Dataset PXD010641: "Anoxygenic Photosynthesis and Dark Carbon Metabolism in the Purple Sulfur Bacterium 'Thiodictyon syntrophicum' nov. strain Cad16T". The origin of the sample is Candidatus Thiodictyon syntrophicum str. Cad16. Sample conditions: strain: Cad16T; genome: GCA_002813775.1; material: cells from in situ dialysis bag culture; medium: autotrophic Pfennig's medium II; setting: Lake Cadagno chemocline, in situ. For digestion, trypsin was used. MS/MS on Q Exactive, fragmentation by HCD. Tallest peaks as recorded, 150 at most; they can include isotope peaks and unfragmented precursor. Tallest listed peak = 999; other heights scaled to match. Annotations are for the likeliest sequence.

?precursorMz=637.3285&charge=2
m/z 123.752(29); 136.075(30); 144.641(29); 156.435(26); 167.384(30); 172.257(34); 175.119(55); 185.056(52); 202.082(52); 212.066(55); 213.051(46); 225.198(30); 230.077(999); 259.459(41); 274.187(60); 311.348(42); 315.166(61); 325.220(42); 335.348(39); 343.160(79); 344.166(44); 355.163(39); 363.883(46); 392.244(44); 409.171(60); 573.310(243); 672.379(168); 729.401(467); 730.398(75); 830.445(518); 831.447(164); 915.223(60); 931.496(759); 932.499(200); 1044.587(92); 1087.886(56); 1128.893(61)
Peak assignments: 230.08 -> b2; 931.50 -> y9; 830.45 -> y8; 729.40 -> y7; 573.31 -> y5; 932.50 -> y9 isotope; 672.38 -> y6; 831.45 -> y8 isotope; 1044.59 -> y10; 343.16 -> b3; 315.17 -> a3; 274.19 -> y2; 175.12 -> y1; 212.07 -> b2-H2O; 202.08 -> a2; 213.05 -> b2-NH3
Leading candidate: DNLTTGVNGQVR
Conf.: high
Mods: none
Chemical formula: C51H88N18O20
Theoretical neutral mass: 1272.6422 Da
Precursor mass error: +0.2 ppm
Matched intensity: 82%
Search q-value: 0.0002
Protein: Band 7 protein (THSYN_15530, A0A2K8U9Y4)
Protein positions: 112-123
Taxon: Candidatus Thiodictyon
Neutral mass: 1272.642 Da
Order taken from the database: D1-N2, N8-Q10